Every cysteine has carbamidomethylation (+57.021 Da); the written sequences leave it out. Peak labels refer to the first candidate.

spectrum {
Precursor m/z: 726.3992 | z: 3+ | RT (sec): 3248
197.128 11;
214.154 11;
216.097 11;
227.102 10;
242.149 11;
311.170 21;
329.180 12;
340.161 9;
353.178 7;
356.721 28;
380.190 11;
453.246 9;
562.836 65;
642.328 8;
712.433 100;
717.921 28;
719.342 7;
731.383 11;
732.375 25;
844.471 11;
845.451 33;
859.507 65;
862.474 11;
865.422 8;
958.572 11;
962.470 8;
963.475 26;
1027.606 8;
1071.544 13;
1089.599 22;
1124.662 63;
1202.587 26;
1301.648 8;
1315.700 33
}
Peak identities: y6 712.433 | y6++ 356.721 | y7 859.507 | y8 958.572 | y9 1089.599 | y11 1315.700 | b2 242.149 | b7 862.474 | b3-NH3 353.178 | b6-H2O 731.383 | b6-NH3 732.375 | b7-H2O 844.471 | b7-NH3 845.451 | b9-NH3 1071.544 | b10-NH3 1202.587 | b11-NH3 1301.648 | a2 214.154 | internal PE 227.102 | internal PQN 340.161 | internal LEH 380.190 | internal PQNI 453.246
Shortlist:
1) QLQLEHLPEMVFPQNILK, 90%
Modified residues: none | Elemental formula: C100H161N25O27S | Backbone bonds with an ion: 6 of 17 | Source protein: TIP41-like protein (NEZAVI_LOCUS9305, A0A9P0HDI0) | Residues: 55-72 | Taxon: Nezara viridula | Precursor neutral mass: 2176.176 Da | Order taken from the database: Q1-L2, Q3-L7, P8-E9, P13-K18

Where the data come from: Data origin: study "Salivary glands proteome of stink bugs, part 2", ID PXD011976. The origin of the sample is Nezara viridula. Experimental condition: material: salivary glands; sex and stage: mature female; extract: soluble protein extract, trypsin digest. The protease used was trypsin. Spectra from Q Exactive Plus.